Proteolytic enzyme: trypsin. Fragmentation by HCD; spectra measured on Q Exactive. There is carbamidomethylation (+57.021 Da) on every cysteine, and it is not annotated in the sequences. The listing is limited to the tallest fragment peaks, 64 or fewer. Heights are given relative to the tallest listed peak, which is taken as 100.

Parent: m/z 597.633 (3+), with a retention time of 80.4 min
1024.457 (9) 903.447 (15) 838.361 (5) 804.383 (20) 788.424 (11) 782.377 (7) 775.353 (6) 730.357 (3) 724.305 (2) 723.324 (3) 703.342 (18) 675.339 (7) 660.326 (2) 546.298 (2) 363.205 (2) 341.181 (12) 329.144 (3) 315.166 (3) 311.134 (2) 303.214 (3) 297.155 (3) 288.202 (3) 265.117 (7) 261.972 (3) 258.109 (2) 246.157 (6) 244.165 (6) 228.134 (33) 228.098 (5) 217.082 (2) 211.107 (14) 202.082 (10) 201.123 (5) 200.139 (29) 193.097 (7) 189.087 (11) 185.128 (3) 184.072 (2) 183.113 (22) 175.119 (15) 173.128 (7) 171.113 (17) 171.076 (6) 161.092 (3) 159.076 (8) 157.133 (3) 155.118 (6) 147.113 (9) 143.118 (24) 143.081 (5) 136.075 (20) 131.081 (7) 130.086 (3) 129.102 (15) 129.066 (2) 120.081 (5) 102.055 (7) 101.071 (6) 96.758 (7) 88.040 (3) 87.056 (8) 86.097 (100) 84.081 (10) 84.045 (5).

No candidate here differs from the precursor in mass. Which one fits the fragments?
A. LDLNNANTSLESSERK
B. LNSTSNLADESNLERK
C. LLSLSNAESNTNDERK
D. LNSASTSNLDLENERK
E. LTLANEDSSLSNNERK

D, i.e. LNSASTSNLDLENERK.

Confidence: very high, 99%
Labelled peaks: 147.11 = y1, 303.21 = y2, 546.30 = y4, 675.34 = y5, 788.42 = y6, 903.45 = y7, 703.34 = y12(2+), 782.38 = y14(2+), 228.13 = b2, 315.17 = b3, 775.35 = b8, 129.10 = y1-18, 130.09 = y1-17, 730.36 = y13-17(2+), 211.11 = b2-17, 297.16 = b3-18, 200.14 = a2, 131.08 = internal SA-28, 159.08 = internal SA, 161.09 = internal ST-28, 171.08 = internal ST-18, 184.07 = internal NS-18, 189.09 = internal ST, 202.08 = internal NS, 84.05 = imm. E-18, 84.08 = imm. K-17, 86.10 = imm. L/I, 87.06 = imm. N, 88.04 = imm. D, 102.06 = imm. E